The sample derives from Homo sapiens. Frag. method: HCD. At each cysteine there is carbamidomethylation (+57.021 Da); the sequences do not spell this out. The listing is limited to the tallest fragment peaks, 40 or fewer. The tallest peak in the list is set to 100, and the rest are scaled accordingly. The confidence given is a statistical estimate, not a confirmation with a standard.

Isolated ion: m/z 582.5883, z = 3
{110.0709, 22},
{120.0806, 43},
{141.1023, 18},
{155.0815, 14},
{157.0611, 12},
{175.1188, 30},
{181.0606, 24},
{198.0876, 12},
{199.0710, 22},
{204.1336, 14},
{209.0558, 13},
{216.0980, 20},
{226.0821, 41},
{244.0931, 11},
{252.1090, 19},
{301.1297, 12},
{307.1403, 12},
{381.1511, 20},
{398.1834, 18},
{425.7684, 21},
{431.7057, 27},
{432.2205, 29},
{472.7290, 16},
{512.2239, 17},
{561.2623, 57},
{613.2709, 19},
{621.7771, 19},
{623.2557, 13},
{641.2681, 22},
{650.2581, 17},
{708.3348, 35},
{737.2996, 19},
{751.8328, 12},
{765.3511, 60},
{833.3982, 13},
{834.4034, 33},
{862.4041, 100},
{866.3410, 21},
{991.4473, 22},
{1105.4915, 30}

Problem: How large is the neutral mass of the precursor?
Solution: With 1.00728 as the proton mass, (m/z − 1.00728) × 3 = 1744.743 Da.

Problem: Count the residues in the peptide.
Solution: 14 residues in total.

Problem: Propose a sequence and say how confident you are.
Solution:
- ENPYHNEPGFEQER | 99%

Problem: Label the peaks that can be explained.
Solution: y7 862.4041 | y6 765.3511 | y4 561.2623 | imm. F 120.0806 | b2-18 226.0821 | y5 708.3348 | y9 1105.4915 | y1 175.1188 | y3 432.2205 | y7(2+) 431.7057 | b5 641.2681 | imm. H 110.0709 | y8 991.4473 | b7-18 866.3410 | a2 216.0980 | int(HNE) 381.1511 | y10-17(2+) 613.2709 | y10(2+) 621.7771 | b6-18 737.2996 | int(HN) 252.1090 | int(PYH) 398.1834 | int(NPYH) 512.2239 | int(PG) 155.0815 | b5-18 623.2557 | y12(2+) 751.8328 | int(YH) 301.1297 | b2 244.0931

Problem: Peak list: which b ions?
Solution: b2 and b5.